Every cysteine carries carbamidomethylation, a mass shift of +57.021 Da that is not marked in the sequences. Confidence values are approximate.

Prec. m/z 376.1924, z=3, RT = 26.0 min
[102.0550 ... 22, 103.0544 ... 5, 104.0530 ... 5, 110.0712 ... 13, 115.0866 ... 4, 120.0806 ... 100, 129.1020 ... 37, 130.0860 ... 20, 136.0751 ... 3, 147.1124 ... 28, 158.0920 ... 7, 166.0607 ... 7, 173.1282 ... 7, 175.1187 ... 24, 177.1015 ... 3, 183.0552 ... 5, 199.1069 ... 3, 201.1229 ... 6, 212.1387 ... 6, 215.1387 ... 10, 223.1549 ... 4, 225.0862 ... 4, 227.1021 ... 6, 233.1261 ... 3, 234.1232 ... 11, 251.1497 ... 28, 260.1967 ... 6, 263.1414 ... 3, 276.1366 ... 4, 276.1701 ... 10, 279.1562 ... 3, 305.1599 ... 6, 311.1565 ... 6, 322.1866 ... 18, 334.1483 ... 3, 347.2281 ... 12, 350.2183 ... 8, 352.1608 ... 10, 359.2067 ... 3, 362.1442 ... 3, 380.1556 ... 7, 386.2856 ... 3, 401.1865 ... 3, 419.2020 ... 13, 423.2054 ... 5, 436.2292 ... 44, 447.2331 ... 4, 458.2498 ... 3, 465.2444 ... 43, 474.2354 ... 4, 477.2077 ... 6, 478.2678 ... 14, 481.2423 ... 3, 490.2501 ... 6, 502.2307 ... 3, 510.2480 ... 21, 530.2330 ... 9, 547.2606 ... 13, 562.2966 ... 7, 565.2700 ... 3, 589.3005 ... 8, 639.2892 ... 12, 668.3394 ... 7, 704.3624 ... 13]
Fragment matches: y1 147.1124, y2 260.1967, y3 347.2281, y4 478.2678, y6 704.3624, y8(2+) 490.2501, b2 276.1701, b3 423.2054, y1-H2O 129.1020, y1-NH3 130.0860, y5-H2O 589.3005, y8-CH4SO(2+) 458.2498, y8-H2O(2+) 481.2423, b3-CH4SO 359.2067, internal KM[Oxidation]PE 502.2307, imm E 102.0550, imm M 104.0530, imm F 120.0806
Suggested sequence: FKM[Oxidation]PEMSIK (99%)
Modifications: oxidation on M3
Chemical formula: C50H83N11O14S2
Calculated mass: 1125.5562 Da
Precursor mass error: -0.8 ppm
Explained intensity: 41%
Cleavages seen: 7 of 8
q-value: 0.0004
Neutral mass: 1125.555 Da
Likely co-fragmented peptide: LHVDPENFR, 3+, precursor 376.19. Ions: y1 175.1187, b2 251.1497, y2 322.1866, b3 350.2183, y3 436.2292, b4 465.2444, b5 562.2966, y4 565.2700

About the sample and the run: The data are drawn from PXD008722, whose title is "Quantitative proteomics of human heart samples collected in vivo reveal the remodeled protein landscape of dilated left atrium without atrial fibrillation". The biological source of the sample is Homo sapiens. Experimental condition: material: right atrium biopsy; clinical group: mitral valve regurgitation; fraction: 2. Proteins were subjected to digestion with trypsin. For these measurements the instrument was Q Exactive and fragmentation was done by HCD.